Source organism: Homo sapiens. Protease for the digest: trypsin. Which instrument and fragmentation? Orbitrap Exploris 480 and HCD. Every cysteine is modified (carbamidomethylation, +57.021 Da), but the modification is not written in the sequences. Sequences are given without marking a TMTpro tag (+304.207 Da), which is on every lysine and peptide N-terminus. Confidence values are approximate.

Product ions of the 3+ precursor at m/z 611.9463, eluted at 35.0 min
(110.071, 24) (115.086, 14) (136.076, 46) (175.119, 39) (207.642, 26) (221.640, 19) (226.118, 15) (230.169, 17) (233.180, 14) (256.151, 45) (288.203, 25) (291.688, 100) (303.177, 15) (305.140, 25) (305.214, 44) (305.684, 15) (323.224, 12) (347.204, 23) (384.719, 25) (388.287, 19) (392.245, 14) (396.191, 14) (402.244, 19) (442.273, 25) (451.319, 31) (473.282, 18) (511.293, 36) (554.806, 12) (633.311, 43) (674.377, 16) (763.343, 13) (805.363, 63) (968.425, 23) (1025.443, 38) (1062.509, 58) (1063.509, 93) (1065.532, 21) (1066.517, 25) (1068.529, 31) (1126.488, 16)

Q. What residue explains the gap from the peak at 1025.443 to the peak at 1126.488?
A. Between the peaks lies a gap of 101.045, matching threonine (T), for which the residue mass is 101.048.

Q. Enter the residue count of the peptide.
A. 14 residues.

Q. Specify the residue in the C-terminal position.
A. Arginine, i.e. R.

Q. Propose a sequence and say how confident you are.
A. HS(+79.97)VTGYGDCAVGAR
Probability correct: 99%

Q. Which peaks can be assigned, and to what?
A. 110.071 is immonium H | 136.076 is immonium Y | 175.119 is y1 | 221.640 is b1++ | 256.151 is b2-H3PO4++ | 303.177 is y3 | 305.140 is b2++ | 305.214 is cleaved tag | 305.684 is b3-H3PO4++ | 384.719 is b5-H3PO4++ | 396.191 is b4-H2O++ | 402.244 is y4 | 442.273 is b1 | 473.282 is y5 | 511.293 is b2-H3PO4 | 633.311 is y6 | 805.363 is y8 | 968.425 is y9 | 1025.443 is y10 | 1126.488 is y11

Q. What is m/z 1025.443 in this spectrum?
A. m/z 1025.443: y10, the last 10 residues (GYGDCAVGAR), charge 1+.

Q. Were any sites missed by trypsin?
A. No, none.